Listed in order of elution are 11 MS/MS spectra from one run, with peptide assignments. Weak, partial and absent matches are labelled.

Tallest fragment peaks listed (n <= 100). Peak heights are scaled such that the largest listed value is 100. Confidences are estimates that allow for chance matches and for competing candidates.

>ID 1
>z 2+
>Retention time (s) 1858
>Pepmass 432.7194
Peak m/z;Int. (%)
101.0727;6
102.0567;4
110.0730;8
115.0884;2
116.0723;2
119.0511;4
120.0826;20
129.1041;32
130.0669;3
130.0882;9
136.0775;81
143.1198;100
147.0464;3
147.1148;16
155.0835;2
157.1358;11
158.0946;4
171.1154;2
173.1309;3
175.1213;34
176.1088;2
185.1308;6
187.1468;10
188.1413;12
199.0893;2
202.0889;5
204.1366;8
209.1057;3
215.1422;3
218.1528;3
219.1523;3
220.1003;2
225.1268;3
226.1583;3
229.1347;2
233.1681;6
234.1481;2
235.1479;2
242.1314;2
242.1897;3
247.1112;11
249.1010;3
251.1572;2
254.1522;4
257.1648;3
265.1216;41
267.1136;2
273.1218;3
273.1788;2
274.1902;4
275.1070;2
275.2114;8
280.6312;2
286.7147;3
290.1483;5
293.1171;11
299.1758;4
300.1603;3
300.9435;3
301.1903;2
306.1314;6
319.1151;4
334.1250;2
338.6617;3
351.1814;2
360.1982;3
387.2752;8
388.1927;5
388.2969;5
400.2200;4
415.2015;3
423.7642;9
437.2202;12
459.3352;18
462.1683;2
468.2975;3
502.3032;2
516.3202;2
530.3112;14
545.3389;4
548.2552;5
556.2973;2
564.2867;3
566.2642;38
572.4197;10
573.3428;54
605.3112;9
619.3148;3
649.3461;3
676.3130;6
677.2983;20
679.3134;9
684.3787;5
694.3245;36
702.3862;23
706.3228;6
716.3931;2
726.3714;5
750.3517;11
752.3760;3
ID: M[Oxidation]WVANAR via the M+1 peak (tentative)
Neutral mass: 863.424 Da (M+1 peak)
Fragment assignments:
| m/z | ion |
|---|---|
| 175.1213 | y1 |
| 530.3112 | y5 |
| 716.3931 | y6 |
| 334.1250 | b2 |
| 158.0946 | y1-NH3 |
| 229.1347 | y2-NH3 |
| 306.1314 | a2 |
| 400.2200 | parent-CH4SO++ |

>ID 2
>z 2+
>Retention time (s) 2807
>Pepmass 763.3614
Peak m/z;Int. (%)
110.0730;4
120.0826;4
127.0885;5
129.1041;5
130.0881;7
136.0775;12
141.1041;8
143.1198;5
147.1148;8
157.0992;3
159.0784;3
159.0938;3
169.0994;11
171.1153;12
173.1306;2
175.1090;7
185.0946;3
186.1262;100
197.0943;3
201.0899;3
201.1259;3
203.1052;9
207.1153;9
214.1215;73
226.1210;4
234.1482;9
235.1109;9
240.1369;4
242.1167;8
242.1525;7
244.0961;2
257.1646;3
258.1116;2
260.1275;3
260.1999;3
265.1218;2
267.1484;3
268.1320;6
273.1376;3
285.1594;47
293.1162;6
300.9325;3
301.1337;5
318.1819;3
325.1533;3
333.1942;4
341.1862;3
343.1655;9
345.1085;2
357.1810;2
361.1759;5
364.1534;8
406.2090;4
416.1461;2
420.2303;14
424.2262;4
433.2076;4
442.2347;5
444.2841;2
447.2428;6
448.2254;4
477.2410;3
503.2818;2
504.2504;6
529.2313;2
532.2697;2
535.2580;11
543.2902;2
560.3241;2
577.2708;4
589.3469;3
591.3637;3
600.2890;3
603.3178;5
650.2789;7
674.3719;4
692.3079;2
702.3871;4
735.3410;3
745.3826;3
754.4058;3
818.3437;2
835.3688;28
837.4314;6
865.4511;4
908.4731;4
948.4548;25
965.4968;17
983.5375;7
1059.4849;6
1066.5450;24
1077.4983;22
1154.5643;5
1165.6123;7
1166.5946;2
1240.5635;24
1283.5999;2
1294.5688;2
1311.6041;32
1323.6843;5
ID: NVAYELANDDWSK via the M+1 peak (firm)
Intensity explained: 63%
Protein: AAA family ATPase (C122C_0185, A0A9Q3SW21)
Neutral mass: 1524.708 Da (M+1 peak)
Fragment assignments:
| m/z | ion |
|---|---|
| 147.1148 | y1 |
| 234.1482 | y2 |
| 420.2303 | y3 |
| 535.2580 | y4 |
| 835.3688 | y7 |
| 948.4548 | y8 |
| 1077.4983 | y9 |
| 1240.5635 | y10 |
| 1311.6041 | y11 |
| 214.1215 | b2 |
| 285.1594 | b3 |
| 448.2254 | b4 |
| 577.2708 | b5 |
| 129.1041 | y1-H2O |
| 130.0881 | y1-NH3 |
| 818.3437 | y7-NH3 |
| 1059.4849 | y9-H2O |
| 1294.5688 | y11-NH3 |
| 197.0943 | b2-NH3 |
| 267.1484 | b3-H2O |
| 268.1320 | b3-NH3 |
| 186.1262 | a2 |
| 257.1646 | a3 |
| 143.1198 | int VA-CO |
| 171.1153 | int VA |
| 207.1153 | int AY-CO |
| 235.1109 | int AY |
| 265.1218 | int YE-CO |
| 293.1162 | int YE |
| 345.1085 | int NDD |
| 364.1534 | int AYE |
| 416.1461 | int ANDD |
| 477.2410 | int AYEL |
| 136.0775 | imm Y |
| 159.0938 | imm W |

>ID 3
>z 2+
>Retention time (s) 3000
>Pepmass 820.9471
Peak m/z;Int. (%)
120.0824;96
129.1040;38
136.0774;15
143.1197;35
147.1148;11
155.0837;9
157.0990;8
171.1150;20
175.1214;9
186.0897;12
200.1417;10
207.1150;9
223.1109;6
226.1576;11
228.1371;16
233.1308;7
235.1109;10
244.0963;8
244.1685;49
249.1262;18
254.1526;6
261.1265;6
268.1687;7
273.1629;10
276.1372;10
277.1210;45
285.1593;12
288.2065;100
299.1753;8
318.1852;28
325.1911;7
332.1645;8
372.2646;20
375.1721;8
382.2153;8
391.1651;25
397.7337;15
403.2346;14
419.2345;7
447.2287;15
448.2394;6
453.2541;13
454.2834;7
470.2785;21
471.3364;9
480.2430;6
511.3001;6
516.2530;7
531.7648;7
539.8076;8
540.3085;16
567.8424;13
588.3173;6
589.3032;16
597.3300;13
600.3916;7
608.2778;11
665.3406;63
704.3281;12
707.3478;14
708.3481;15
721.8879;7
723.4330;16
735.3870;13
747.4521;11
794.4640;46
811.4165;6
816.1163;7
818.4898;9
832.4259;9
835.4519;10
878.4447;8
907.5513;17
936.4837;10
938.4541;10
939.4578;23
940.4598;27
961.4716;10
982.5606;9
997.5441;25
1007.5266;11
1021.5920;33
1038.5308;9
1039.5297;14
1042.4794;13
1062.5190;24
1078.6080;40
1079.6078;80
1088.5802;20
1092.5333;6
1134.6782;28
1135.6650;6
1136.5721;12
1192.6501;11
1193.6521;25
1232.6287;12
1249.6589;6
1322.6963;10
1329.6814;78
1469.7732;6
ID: GIFEN[Deamidated]PYAFEVKPK via the M+1 peak (fair) or GIFENPYAFEVKPK via the M+2 peak (speculative)
Deamidation and a 13C precursor both add about 1 Da.
Neutral mass: 1639.880 Da (M+1 peak)
Fragment assignments for the leading candidate:
| m/z | ion |
|---|---|
| 147.1148 | y1 |
| 244.1685 | y2 |
| 372.2646 | y3 |
| 471.3364 | y4 |
| 747.4521 | y6 |
| 818.4898 | y7 |
| 1078.6080 | y9 |
| 539.8076 | y9++ |
| 171.1150 | b2 |
| 318.1852 | b3 |
| 447.2287 | b4 |
| 129.1040 | y1-H2O |
| 226.1576 | y2-H2O |
| 588.3173 | y10-H2O++ |
| 143.1197 | a2 |
| 419.2345 | a4 |
| 332.1645 | int PYA |
| 608.2778 | int PYAFE |
| 707.3478 | int PYAFEV |
| 120.0824 | imm F |
| 136.0774 | imm Y |
| 540.3085 | y9++ 13C |
| 708.3481 | int PYAFEV 13C |
| 1079.6078 | y9 13C |

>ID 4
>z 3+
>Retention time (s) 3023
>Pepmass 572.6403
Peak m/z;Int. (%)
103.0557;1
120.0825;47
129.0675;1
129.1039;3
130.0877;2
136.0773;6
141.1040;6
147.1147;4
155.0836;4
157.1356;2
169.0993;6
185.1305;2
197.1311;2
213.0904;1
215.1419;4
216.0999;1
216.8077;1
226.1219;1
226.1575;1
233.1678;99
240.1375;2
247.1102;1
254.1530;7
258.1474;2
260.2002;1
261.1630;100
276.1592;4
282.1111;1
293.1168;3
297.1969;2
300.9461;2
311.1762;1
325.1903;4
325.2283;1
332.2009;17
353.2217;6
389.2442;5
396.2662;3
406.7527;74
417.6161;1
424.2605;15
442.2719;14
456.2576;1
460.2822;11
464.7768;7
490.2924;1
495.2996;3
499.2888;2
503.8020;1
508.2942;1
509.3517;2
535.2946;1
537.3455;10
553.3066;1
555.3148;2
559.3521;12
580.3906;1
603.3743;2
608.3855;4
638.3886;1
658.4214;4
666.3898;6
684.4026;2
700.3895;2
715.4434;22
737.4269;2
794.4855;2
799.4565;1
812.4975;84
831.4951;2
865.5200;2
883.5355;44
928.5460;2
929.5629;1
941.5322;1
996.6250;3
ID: EIYEAPAAAVLMTAHK via the M+1 peak (tentative)
Neutral mass: 1714.899 Da (M+1 peak)
Fragment assignments:
| m/z | ion |
|---|---|
| 147.1147 | y1 |
| 456.2576 | y4 |
| 700.3895 | y6 |
| 799.4565 | y7 |
| 941.5322 | y9 |
| 555.3148 | y11++ |
| 129.1039 | y1-H2O |
| 130.0877 | y1-NH3 |
| 215.1419 | a2 |
| 136.0773 | imm Y |

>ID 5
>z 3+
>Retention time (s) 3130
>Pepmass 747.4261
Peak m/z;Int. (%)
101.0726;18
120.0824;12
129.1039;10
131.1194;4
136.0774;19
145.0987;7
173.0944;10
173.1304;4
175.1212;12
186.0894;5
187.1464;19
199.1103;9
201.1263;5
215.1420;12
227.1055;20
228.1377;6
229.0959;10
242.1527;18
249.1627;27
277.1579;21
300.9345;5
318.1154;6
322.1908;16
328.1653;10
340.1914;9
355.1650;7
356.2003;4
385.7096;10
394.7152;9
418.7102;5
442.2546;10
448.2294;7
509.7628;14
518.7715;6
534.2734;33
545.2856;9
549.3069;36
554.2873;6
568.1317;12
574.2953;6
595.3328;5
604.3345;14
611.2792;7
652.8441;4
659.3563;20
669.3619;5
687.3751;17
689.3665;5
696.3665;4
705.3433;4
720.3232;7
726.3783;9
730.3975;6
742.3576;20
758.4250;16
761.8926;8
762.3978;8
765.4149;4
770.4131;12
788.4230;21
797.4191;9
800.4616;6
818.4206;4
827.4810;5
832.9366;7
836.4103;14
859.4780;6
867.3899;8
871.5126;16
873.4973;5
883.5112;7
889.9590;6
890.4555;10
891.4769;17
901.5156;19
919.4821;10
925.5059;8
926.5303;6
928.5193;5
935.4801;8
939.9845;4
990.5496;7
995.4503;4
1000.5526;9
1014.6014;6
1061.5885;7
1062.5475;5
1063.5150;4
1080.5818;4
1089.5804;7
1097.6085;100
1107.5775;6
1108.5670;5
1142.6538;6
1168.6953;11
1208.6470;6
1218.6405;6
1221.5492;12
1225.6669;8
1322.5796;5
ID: TIKDTQTILQPELVNQLER via the M+1 peak (firm)
Intensity explained: 39%
Neutral mass: 2239.256 Da (M+1 peak)
Fragment assignments:
| m/z | ion |
|---|---|
| 175.1212 | y1 |
| 659.3563 | y5 |
| 758.4250 | y6 |
| 871.5126 | y7 |
| 1000.5526 | y8 |
| 1097.6085 | y9 |
| 549.3069 | y9++ |
| 1225.6669 | y10 |
| 215.1420 | b2 |
| 687.3751 | b6 |
| 788.4230 | b7 |
| 394.7152 | b7++ |
| 901.5156 | b8 |
| 1014.6014 | b9 |
| 1142.6538 | b10 |
| 1080.5818 | y9-NH3 |
| 1208.6470 | y10-NH3 |
| 604.3345 | y10-H2O++ |
| 669.3619 | b6-H2O |
| 770.4131 | b7-H2O |
| 385.7096 | b7-H2O++ |
| 442.2546 | b8-H2O++ |
| 187.1464 | a2 |
| 340.1914 | int PEL |
| 355.1650 | int QPE |
| 101.0726 | imm Q |

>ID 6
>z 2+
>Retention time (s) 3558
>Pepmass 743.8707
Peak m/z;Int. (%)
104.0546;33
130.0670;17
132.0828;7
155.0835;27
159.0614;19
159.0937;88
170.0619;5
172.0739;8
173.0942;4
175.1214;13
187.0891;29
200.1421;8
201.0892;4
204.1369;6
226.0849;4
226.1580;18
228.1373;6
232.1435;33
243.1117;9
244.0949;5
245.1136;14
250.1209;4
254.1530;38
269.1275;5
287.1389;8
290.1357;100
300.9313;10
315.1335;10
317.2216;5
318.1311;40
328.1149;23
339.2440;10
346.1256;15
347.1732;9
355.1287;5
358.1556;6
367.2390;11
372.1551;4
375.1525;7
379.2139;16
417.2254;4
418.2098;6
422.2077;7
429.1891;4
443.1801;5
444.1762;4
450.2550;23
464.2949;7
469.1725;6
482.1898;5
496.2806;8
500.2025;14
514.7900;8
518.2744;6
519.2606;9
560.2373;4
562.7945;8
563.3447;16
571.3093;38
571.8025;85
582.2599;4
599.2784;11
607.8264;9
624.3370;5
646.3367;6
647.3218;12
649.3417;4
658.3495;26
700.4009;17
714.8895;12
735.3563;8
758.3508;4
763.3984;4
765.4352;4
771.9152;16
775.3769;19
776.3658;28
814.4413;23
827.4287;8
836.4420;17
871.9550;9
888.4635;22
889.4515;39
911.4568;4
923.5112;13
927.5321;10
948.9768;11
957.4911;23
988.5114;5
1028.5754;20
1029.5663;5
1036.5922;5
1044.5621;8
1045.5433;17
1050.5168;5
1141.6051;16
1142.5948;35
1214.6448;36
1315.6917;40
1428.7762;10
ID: [Formyl]-MWPGVIEQTANGR (fair)
Neutral mass: 1485.727 Da
Fragment assignments:
| m/z | ion |
|---|---|
| 175.1214 | y1 |
| 232.1435 | y2 |
| 417.2254 | y4 |
| 518.2744 | y5 |
| 646.3367 | y6 |
| 775.3769 | y7 |
| 888.4635 | y8 |
| 1044.5621 | y10 |
| 1141.6051 | y11 |
| 571.3093 | y11++ |
| 346.1256 | b2 |
| 443.1801 | b3 |
| 500.2025 | b4 |
| 758.3508 | y7-NH3 |
| 562.7945 | y11-NH3++ |
| 328.1149 | b2-H2O |
| 482.1898 | b4-H2O |
| 318.1311 | a2 |
| 735.3563 | parent-NH3++ |
| 243.1117 | int ANG |
| 254.1530 | int PGV |
| 269.1275 | int TAN-H2O |
| 287.1389 | int TAN |
| 367.2390 | int PGVI |
| 496.2806 | int PGVIE |
| 104.0546 | imm M |
| 159.0937 | imm W |

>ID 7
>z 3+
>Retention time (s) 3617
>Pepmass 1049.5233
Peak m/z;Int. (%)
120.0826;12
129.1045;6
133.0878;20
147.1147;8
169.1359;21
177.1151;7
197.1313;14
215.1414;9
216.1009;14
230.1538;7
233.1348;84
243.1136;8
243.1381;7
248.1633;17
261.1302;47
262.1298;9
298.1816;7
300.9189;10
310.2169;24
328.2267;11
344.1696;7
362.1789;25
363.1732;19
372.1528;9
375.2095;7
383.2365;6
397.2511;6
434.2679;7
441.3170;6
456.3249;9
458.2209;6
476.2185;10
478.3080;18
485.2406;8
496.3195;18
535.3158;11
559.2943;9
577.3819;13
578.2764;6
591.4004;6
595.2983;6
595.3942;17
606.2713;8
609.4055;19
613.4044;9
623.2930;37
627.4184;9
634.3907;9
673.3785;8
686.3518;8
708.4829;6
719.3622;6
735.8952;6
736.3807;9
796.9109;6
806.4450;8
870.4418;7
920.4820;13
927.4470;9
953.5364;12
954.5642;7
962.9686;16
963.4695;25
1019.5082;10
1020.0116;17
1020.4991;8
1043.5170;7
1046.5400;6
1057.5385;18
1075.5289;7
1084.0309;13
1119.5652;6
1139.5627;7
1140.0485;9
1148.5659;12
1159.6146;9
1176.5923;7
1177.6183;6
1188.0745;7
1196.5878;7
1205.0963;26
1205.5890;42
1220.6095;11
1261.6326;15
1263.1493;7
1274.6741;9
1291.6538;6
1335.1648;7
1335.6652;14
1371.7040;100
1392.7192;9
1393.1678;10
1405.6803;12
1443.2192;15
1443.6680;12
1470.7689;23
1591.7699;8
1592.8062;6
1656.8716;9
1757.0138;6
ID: M[Oxidation]ITNFINQEIADFSVNAYHNGDVTSVTK via the M+2 peak (firm)
Intensity explained: 49%
Neutral mass: 3145.548 Da (M+2 peak)
Fragment assignments:
| m/z | ion |
|---|---|
| 147.1147 | y1 |
| 248.1633 | y2 |
| 434.2679 | y4 |
| 535.3158 | y5 |
| 634.3907 | y6 |
| 375.2095 | y7++ |
| 920.4820 | y9 |
| 1057.5385 | y10 |
| 1405.6803 | y13 |
| 927.4470 | y17++ |
| 962.9686 | y18++ |
| 1019.5082 | y19++ |
| 1084.0309 | y20++ |
| 1205.0963 | y22++ |
| 1261.6326 | y23++ |
| 1335.1648 | y24++ |
| 261.1302 | b2 |
| 362.1789 | b3 |
| 476.2185 | b4 |
| 623.2930 | b5 |
| 736.3807 | b6 |
| 1220.6095 | b10 |
| 1291.6538 | b11 |
| 129.1045 | y1-H2O |
| 230.1538 | y2-H2O |
| 1075.5289 | y20-NH3++ |
| 197.1313 | b2-CH4SO |
| 298.1816 | b3-CH4SO |
| 344.1696 | b3-H2O |
| 559.2943 | b5-CH4SO |
| 606.2713 | b5-NH3 |
| 233.1348 | a2 |
| 595.2983 | a5 |
| 363.1732 | int TNF |
| 372.1528 | int NQE |
| 485.2406 | int INQE |
| 120.0826 | imm F |
| 963.4695 | y18++ 13C |
| 1020.0116 | y19++ 13C |
| 1205.5890 | y22++ 13C |
| 1335.6652 | y24++ 13C |

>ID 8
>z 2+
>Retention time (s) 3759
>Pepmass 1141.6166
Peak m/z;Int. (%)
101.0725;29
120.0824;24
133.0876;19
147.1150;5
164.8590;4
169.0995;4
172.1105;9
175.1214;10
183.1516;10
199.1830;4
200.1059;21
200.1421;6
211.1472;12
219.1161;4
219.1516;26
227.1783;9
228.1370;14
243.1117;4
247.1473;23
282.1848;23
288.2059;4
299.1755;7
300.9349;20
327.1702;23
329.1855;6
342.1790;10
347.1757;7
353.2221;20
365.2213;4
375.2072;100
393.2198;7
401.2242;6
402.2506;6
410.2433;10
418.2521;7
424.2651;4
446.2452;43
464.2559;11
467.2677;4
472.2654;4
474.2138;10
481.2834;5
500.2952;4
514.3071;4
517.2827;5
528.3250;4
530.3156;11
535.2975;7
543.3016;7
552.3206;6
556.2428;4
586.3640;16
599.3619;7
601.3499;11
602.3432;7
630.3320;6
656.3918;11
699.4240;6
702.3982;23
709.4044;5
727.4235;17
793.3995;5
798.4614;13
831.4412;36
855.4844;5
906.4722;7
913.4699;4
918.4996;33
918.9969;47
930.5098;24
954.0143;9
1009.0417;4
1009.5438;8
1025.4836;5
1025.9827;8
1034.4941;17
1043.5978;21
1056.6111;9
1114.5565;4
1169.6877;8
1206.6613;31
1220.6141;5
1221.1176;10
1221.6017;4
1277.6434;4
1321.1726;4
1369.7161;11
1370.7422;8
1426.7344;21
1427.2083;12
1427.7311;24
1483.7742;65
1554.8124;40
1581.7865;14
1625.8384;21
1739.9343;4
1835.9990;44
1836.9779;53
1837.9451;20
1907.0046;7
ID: FVQAPLAAGGYYLVETAQNLR via the M+1 peak (firm)
Intensity explained: 66%
Neutral mass: 2281.219 Da (M+1 peak)
Fragment assignments:
| m/z | ion |
|---|---|
| 175.1214 | y1 |
| 288.2059 | y2 |
| 402.2506 | y3 |
| 530.3156 | y4 |
| 601.3499 | y5 |
| 702.3982 | y6 |
| 831.4412 | y7 |
| 930.5098 | y8 |
| 1043.5978 | y9 |
| 1206.6613 | y10 |
| 1369.7161 | y11 |
| 1483.7742 | y13 |
| 1554.8124 | y14 |
| 1625.8384 | y15 |
| 1835.9990 | y17 |
| 918.4996 | y17++ |
| 954.0143 | y18++ |
| 247.1473 | b2 |
| 375.2072 | b3 |
| 446.2452 | b4 |
| 543.3016 | b5 |
| 656.3918 | b6 |
| 727.4235 | b7 |
| 798.4614 | b8 |
| 855.4844 | b9 |
| 1009.0417 | y19-H2O++ |
| 1220.6141 | b12-H2O |
| 1221.6017 | b12-NH3 |
| 219.1516 | a2 |
| 418.2521 | a4 |
| 699.4240 | a7 |
| 169.0995 | int AP |
| 172.1105 | int QA-CO |
| 183.1516 | int PL-CO |
| 200.1059 | int QA |
| 200.1421 | int VQ-CO |
| 211.1472 | int PL |
| 228.1370 | int VQ |
| 243.1117 | int QN |
| 282.1848 | int APL |
| 299.1755 | int VQA |
| 353.2221 | int APLA |
| 410.2433 | int QAPL |
| 467.2677 | int PLAAGG |
| 101.0725 | imm Q |
| 120.0824 | imm F |
| 918.9969 | y17++ 13C |
| 1009.5438 | y19-H2O++ 13C |

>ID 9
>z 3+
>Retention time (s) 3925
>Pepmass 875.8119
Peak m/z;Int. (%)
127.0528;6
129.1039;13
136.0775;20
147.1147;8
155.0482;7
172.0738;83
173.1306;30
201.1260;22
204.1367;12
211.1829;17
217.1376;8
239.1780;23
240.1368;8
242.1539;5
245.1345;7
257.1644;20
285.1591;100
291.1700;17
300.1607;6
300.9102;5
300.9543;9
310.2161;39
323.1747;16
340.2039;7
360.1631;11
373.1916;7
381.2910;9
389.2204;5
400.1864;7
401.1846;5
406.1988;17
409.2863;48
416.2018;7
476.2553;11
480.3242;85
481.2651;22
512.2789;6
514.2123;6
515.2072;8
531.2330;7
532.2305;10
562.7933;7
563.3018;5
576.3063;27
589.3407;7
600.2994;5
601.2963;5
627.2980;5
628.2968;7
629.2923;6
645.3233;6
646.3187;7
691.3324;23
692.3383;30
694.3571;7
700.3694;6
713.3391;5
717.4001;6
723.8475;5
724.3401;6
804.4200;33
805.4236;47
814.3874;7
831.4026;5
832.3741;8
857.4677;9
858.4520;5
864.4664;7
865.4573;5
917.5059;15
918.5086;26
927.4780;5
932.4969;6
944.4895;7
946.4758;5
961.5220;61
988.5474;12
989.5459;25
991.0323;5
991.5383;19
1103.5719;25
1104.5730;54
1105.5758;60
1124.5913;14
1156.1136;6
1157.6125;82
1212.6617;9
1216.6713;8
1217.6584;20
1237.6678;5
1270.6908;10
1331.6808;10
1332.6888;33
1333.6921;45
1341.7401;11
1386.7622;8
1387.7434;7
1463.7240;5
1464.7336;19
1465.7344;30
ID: SILDTLGMLNKAELYPFQLSGGQK via the M+2 peak (good)
Intensity explained: 18%
Protein: Amino acid ABC transporter ATP-binding protein (KII88_03190, A0AB35FYW8)
Neutral mass: 2624.414 Da (M+2 peak)
Fragment assignments:
| m/z | ion |
|---|---|
| 147.1147 | y1 |
| 389.2204 | y4 |
| 476.2553 | y5 |
| 589.3407 | y6 |
| 717.4001 | y7 |
| 864.4664 | y8 |
| 961.5220 | y9 |
| 481.2651 | y9++ |
| 1124.5913 | y10 |
| 562.7933 | y10++ |
| 1237.6678 | y11 |
| 991.0323 | y18++ |
| 201.1260 | b2 |
| 1386.7622 | b13 |
| 129.1039 | y1-H2O |
| 257.1644 | y2-H2O |
| 700.3694 | y7-NH3 |
| 944.4895 | y9-NH3 |
| 512.2789 | b5-H2O |
| 173.1306 | a2 |
| 136.0775 | imm Y |
| 991.5383 | y18++ 13C |

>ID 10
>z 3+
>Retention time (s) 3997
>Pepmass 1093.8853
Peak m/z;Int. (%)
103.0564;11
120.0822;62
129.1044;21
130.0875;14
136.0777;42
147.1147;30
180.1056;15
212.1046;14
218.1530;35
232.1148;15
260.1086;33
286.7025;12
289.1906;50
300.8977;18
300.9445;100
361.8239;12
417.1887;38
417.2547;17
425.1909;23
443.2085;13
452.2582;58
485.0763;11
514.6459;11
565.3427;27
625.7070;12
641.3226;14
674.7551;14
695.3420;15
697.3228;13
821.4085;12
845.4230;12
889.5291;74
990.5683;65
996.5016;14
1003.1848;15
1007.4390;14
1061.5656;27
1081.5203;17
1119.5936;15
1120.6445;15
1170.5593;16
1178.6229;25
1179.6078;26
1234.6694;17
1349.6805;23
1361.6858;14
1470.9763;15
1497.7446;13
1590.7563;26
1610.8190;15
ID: QMISLLDDNSAYGFLLM[Oxidation]DNETPNLLYAAK via the M+3 peak (tentative) or QMISLLDDNSAYGFLLM[Oxidation]DN[Deamidated]ETPNLLYAAK via the M+2 peak (speculative)
Deamidation and a 13C precursor both add about 1 Da.
Neutral mass: 3278.634 Da (M+3 peak)
Fragment assignments for the leading candidate:
| m/z | ion |
|---|---|
| 147.1147 | y1 |
| 218.1530 | y2 |
| 289.1906 | y3 |
| 452.2582 | y4 |
| 565.3427 | y5 |
| 889.5291 | y8 |
| 990.5683 | y9 |
| 1119.5936 | y10 |
| 260.1086 | b2 |
| 129.1044 | y1-H2O |
| 130.0875 | y1-NH3 |
| 443.2085 | b4-NH3 |
| 1170.5593 | b11-H2O |
| 232.1148 | a2 |
| 212.1046 | int PN |
| 120.0822 | imm F |
| 136.0777 | imm Y |

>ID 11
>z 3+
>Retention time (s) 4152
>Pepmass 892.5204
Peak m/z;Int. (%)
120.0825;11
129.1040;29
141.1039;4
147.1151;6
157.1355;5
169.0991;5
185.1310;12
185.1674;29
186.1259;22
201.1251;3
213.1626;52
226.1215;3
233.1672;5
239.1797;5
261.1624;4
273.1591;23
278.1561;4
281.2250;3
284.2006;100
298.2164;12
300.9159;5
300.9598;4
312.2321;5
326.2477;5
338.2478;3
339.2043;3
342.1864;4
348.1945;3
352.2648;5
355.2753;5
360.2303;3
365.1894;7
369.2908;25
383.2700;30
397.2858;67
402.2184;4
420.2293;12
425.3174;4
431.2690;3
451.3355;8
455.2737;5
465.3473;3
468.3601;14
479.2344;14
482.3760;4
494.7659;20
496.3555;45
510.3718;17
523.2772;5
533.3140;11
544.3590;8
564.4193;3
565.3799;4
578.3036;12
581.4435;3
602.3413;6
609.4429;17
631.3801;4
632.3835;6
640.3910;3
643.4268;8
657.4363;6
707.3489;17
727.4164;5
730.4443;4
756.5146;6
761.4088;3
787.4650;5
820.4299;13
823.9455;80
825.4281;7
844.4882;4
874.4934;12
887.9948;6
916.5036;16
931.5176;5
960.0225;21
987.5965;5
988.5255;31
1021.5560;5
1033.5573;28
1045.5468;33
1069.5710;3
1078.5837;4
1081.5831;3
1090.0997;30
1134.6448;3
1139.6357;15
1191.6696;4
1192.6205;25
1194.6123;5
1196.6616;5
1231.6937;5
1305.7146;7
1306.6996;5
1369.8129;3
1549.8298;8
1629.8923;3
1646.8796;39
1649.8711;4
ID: VLALVLFSGKPPFLFGPALEVNSMK via the M+1 peak (firm)
Intensity explained: 79%
Neutral mass: 2674.539 Da (M+1 peak)
Fragment assignments:
| m/z | ion |
|---|---|
| 147.1151 | y1 |
| 278.1561 | y2 |
| 365.1894 | y3 |
| 479.2344 | y4 |
| 578.3036 | y5 |
| 707.3489 | y6 |
| 820.4299 | y7 |
| 988.5255 | y9 |
| 494.7659 | y9++ |
| 1045.5468 | y10 |
| 523.2772 | y10++ |
| 1192.6205 | y11 |
| 1305.7146 | y12 |
| 1549.8298 | y14 |
| 1646.8796 | y15 |
| 823.9455 | y15++ |
| 887.9948 | y16++ |
| 916.5036 | y17++ |
| 960.0225 | y18++ |
| 1033.5573 | y19++ |
| 1090.0997 | y20++ |
| 1139.6357 | y21++ |
| 1231.6937 | y23++ |
| 213.1626 | b2 |
| 284.2006 | b3 |
| 397.2858 | b4 |
| 496.3555 | b5 |
| 609.4429 | b6 |
| 756.5146 | b7 |
| 129.1040 | y1-H2O |
| 1081.5831 | y20-NH3++ |
| 185.1674 | a2 |
| 369.2908 | a4 |
| 468.3601 | a5 |
| 581.4435 | a6 |
| 141.1039 | int PA-CO |
| 157.1355 | int LA-CO |
| 169.0991 | int PA |
| 185.1310 | int LA |
| 186.1259 | int GK |
| 226.1215 | int GPA |
| 233.1672 | int LF-CO |
| 261.1624 | int LF |
| 273.1591 | int SGK |
| 298.2164 | int LAL |
| 326.2477 | int LVL |
| 339.2043 | int GPAL |
| 342.1864 | int PPF |
| 348.1945 | int LFS |
| 360.2303 | int VLF |
| 420.2293 | int FSGK |
| 455.2737 | int PPFL |
| 602.3413 | int PPFLF |
| 120.0825 | imm F |

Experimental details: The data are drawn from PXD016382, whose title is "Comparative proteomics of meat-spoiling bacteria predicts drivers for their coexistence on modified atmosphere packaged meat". Experimental condition: material: bacterial cells; medium: meat simulation medium; time: exponential growth phase. Proteolytic enzyme: trypsin. Fragmentation: HCD; instrument: Q Exactive HF-X.